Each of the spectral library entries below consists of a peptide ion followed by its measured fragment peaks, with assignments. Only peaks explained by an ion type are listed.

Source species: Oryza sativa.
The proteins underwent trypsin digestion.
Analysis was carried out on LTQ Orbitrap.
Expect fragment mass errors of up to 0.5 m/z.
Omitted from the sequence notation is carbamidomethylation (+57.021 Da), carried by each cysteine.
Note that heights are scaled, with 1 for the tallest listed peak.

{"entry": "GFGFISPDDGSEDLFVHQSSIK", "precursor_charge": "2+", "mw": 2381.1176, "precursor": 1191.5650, "masses": [504.21, 699.41, 700.30, 798.34, 799.40, 821.16, 838.82, 887.24, 931.10, 936.11, 945.32, 987.62, 1058.45, 1059.47, 1060.95, 1089.61, 1173.37, 1324.27, 1389.42, 1419.27, 1428.50, 1446.45, 1447.63, 1561.46, 1562.37, 1566.46, 1659.50, 1665.52, 1676.37, 1756.57, 1773.55, 1774.48, 1820.53, 1843.56, 1860.59, 1861.56, 1948.83, 1949.82], "heights": [0.08, 0.57, 0.11, 0.21, 0.11, 0.10, 0.15, 0.28, 0.62, 0.14, 0.15, 0.18, 0.55, 0.29, 0.11, 0.44, 0.24, 0.14, 0.12, 0.08, 0.16, 1.00, 0.69, 0.47, 0.32, 0.08, 0.09, 0.15, 0.09, 0.15, 0.69, 0.67, 0.12, 0.13, 0.40, 0.53, 0.16, 0.13], "label": ["b5-H2O", "y6", "y6 iso1", "y7", "y7 iso1", "b8", "y15++", "y16++", "y17++", "b9", "y8", "y18++", "y9", "y9 iso1", "y19++", "y20++", "y10", "b13", "y12", "b14-H2O", "y13-H2O", "y13", "y13 iso1", "y14", "y14 iso1", "b15-H2O", "y15-NH3", "b16-H2O", "y15", "y16-NH3", "y16", "y16 iso1", "b17", "y17-NH3", "y17", "y17 iso1", "b18", "b18 iso1"]}
Confidence: 99%

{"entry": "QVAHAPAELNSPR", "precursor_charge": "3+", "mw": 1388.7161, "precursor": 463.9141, "masses": [272.34, 293.76, 329.35, 359.17, 393.91, 402.94, 418.18, 418.99, 436.38, 442.39, 450.41, 473.23, 474.17, 477.73, 507.40, 581.80, 586.36, 587.22, 715.38, 786.53, 804.37, 883.48], "heights": [0.06, 0.16, 0.22, 0.33, 0.47, 0.12, 0.20, 0.05, 0.07, 1.00, 0.48, 0.68, 0.05, 0.14, 0.19, 0.15, 0.36, 0.07, 0.18, 0.24, 0.09, 0.07], "label": ["y2", "y5++ or b6-H2O++", "b7-H2O++", "y3", "y7++", "b8++", "b4-H2O", "b4-H2O iso1", "b4", "y8++", "b9-H2O++", "y4", "y4 iso1", "y9++", "b10-H2O++ or b5", "y11++", "y5", "y5 iso1", "y6", "y7", "b8", "y8"]}
Confidence: 99%

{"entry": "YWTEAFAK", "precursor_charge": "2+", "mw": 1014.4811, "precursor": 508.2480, "masses": [147.12, 322.09, 350.14, 365.14, 451.18, 499.26, 565.38, 648.31, 666.31, 667.40, 851.38, 869.48, 870.62], "heights": [0.01, 0.16, 0.25, 0.02, 0.04, 1.00, 0.06, 0.06, 0.77, 0.02, 0.05, 0.12, 0.02], "label": ["y1", "a2", "b2", "y3", "b3", "prec-H2O++", "y5", "y6-H2O", "y6", "y6 iso1", "b7-H2O", "b7", "b7 iso1"]}
Confidence: 99%